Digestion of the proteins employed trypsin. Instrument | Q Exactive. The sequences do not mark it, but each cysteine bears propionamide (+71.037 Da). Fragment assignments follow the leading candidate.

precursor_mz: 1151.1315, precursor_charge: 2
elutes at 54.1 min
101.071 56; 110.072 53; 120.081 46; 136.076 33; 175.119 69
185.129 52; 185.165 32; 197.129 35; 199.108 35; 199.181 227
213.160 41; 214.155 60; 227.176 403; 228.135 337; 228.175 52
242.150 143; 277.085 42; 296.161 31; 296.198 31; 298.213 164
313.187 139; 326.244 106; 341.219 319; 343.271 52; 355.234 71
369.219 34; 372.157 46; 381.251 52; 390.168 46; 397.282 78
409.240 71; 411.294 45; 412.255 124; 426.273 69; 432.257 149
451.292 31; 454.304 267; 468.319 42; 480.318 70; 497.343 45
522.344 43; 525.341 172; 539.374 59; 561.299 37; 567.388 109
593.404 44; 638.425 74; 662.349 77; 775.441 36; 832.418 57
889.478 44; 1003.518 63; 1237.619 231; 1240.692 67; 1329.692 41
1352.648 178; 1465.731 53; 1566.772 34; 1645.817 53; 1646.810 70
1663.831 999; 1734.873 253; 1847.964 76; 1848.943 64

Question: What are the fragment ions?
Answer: 175.119 (y1), 432.257 (y4), 561.299 (y5), 662.349 (y6), 889.478 (y8), 1003.518 (y9), 1237.619 (y11), 1352.648 (y12), 1465.731 (y13), 1566.772 (y14), 1663.831 (y15), 832.418 (y15(2+)), 1734.873 (y16), 1847.964 (y17), 227.176 (b2), 326.244 (b3), 454.304 (b4), 567.388 (b5), 638.425 (b6), 1645.817 (y15-18), 1646.810 (y15-17), 199.181 (a2), 185.129 (LA internal), 185.165 (IV-28 internal), 199.108 (PT internal), 213.160 (IV internal), 214.155 (QL-28 internal), 228.135 (VQ internal), 242.150 (QL internal), 313.187 (QLA internal), 341.219 (IVQ internal), 412.255 (VQLA internal), 101.071 (immonium Q), 120.081 (immonium F)

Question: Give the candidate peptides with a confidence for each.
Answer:
- LIVQLAPTIDSFNNLTEGSLR (confident, 99%)

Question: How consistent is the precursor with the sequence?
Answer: Calculated m/z 1151.1261 implies an error of +4.7 ppm.

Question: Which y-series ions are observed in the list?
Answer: y1, y4, y5, y6, y8, y9, y11, y12, y13, y14, y15, y16 and y17.

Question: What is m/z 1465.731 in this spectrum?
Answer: The peak at m/z 1465.731 comes from y13, that is, the last 13 residues (IDSFNNLTEGSLR), charge 1+.